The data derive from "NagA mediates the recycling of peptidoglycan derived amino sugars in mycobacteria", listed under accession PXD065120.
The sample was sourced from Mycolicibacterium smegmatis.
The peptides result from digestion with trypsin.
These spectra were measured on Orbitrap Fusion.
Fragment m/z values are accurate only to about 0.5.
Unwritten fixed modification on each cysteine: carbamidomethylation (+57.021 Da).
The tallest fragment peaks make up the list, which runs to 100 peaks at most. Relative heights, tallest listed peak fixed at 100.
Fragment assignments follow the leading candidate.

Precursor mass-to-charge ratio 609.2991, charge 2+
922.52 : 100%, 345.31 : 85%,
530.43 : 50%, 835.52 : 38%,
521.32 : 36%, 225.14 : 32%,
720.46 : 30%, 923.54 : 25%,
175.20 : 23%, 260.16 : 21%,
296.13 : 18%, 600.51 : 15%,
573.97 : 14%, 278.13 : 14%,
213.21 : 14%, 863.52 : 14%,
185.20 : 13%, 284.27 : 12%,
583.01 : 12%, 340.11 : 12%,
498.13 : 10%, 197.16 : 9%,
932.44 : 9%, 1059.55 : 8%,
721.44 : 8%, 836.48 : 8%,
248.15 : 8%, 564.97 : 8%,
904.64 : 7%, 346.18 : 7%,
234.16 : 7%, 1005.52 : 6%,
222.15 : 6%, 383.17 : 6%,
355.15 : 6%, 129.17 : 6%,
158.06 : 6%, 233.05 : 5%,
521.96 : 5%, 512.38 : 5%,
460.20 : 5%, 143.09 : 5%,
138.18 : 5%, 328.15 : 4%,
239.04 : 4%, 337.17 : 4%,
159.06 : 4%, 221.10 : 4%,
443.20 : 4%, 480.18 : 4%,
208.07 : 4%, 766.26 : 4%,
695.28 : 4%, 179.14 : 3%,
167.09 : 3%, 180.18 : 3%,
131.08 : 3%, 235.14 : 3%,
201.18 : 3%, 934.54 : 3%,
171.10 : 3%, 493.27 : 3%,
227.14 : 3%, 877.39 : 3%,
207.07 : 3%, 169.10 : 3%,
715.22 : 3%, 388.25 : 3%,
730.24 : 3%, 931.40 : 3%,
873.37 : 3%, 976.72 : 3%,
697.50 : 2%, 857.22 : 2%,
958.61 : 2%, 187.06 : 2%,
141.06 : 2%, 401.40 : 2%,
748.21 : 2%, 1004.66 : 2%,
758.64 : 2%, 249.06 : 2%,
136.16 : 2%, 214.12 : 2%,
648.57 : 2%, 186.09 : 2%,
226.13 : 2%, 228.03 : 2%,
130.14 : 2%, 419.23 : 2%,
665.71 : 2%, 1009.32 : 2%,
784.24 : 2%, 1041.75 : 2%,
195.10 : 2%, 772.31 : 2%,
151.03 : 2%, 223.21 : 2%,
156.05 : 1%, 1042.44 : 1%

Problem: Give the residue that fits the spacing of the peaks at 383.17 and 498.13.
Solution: They sit 114.96 apart, and that matches aspartate (D) (residue mass 115.03).

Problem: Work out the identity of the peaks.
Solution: a2 at 131.08; b2-H2O at 141.06; y1 at 175.20; b3-H2O at 278.13; b3 at 296.13; y3 at 345.31; a4 at 355.15; b4 at 383.17; y4 at 460.20; b5-H2O at 480.18; b5 at 498.13; y9-H2O(2+) at 521.32; y9(2+) at 530.43; y10(2+) at 573.97; precursor-H2O(2+) at 600.51; y6 at 720.46; y6+i at 721.44; y7 at 835.52; y7+i at 836.48; b8 at 873.37; y8 at 922.52; y8+i at 923.54; y9 at 1059.55

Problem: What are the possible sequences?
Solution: ASHSDIFDGIR
Est. probability: 99%
Lower-ranked matches: nothing close

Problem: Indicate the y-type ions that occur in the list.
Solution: y1, y3, y4, y6, y7, y8, y9 and y10.

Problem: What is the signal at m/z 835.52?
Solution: The peak at m/z 835.52 belongs to y7, i.e. the last 7 residues (DIFDGIR), charge 1+.